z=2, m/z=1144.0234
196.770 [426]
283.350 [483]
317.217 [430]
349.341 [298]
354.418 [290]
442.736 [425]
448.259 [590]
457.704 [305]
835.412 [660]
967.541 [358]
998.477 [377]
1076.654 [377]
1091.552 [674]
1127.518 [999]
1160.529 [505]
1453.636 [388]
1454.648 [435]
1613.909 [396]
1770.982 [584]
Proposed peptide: YRC[Carbamidomethyl]ELLYEGPGDDEAAMGIK
Confidence in the match: 90%
Modified residues: carbamidomethylation on C3
Theoretical neutral mass: 2286.0297 Da
Matched intensity: 49%
Backbone bonds with an ion: 6 of 19
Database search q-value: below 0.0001
Observed mass: 2286.032 Da
Fragment annotation:
196.770 [426] unknown
283.350 [483] unknown
317.217 [430] y3
349.341 [298] unknown
354.418 [290] unknown
442.736 [425] unknown
448.259 [590] y4
457.704 [305] unknown
835.412 [660] b6
967.541 [358] unknown
998.477 [377] b7
1076.654 [377] unknown
1091.552 [674] unknown
1127.518 [999] b8
1160.529 [505] y12
1453.636 [388] b12
1454.648 [435] b12 M+1
1613.909 [396] unknown
1770.982 [584] unknown

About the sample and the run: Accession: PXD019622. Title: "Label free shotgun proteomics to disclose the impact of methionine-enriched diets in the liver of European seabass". The sample was obtained from Dicentrarchus labrax. European seabass juveniles were fed plant-based diets with four dietary methionine levels (0.77%, 1%, 1.36% and 1.66% w/w; 1% is the reference diet) for 85 days in triplicate tanks. Liver proteomes of three fish per tank (nine per diet) were compared by label-free shotgun proteomics to assess the hepatic response to methionine supplementation. Sample conditions: material: liver; time: 85 days of feeding. Digestion protease: trypsin. Instrument used: Q Exactive.